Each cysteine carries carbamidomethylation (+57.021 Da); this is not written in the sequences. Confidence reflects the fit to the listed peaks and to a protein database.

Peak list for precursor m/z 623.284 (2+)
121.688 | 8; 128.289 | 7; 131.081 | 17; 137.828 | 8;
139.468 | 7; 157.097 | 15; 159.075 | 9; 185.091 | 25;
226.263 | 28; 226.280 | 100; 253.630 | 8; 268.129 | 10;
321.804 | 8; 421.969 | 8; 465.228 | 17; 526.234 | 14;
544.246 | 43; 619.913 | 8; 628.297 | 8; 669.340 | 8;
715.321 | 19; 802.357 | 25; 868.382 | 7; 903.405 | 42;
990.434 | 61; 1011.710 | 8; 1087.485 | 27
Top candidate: SAPSTSSYGSSSK
Conf.: 99%
Mods: none; Molecular formula: C50H80N14O23; Calculated monoisotopic mass: 1244.5521 Da; Share of listed intensity explained: 56%; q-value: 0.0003; From protein: 38 kDa ribosome-associated protein (Rap38, Q6Y682); Protein positions: 38-50; Species: Chlamydomonas reinhardtii; Observed mass: 1244.553 Da
Peak identities:
y5	465.228
y6	628.297
y7	715.321
y8	802.357
y9	903.405
y10	990.434
y11	1087.485
y11²⁺	544.246
b2	159.075
a2	131.081
int PS-CO	157.097
int PS	185.091

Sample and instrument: Organisms in this study: Synechocystis sp. PCC 6803 and Chlamydomonas reinhardtii. The sample: extract: co-immunoprecipitation eluate, in-gel trypsin digest. Cleaved with trypsin. The data were collected using HCD fragmentation.